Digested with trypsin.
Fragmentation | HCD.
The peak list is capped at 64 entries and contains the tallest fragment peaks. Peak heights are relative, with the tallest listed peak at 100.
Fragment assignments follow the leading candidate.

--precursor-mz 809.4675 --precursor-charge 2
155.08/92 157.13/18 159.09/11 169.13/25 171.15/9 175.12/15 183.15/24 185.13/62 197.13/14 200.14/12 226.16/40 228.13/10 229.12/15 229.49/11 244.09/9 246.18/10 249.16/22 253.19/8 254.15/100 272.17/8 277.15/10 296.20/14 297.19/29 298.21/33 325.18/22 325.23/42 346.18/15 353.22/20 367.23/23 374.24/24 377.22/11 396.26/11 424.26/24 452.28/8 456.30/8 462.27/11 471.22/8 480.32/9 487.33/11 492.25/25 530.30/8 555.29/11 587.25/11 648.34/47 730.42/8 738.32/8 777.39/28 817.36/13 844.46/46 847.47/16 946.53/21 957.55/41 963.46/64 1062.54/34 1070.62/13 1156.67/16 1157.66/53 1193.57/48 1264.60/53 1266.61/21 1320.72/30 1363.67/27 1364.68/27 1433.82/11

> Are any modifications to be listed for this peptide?
No, nothing to report.

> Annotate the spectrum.
y3+ +NLK (374.24); y4+ +I (487.33); y6+ +DQ (730.42); y7+ +N (844.46); y8+ +L (957.55); y9+ +L (1070.62); y10+ +S (1157.66); y11+ +Y (1320.72); y12+ +L (1433.82); b2+ +LA (185.13); b3+ +L (298.21); b5-H2O+ (530.30); a2+ (157.13)

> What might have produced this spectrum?
  LALYSLLNDQINLK 0.99
Another precursor seems to contribute: GPVVAMVWEGVDMVK, 2+, precursor 808.92. Ions: b2+ (155.08); y2+ (246.18); b3+ (254.15); b4+ (353.22); y3+ (377.22); b5+ (424.26); y4+ (492.25); y6+ (648.34); y7+ (777.39); y9+ (1062.54); y10+ (1193.57)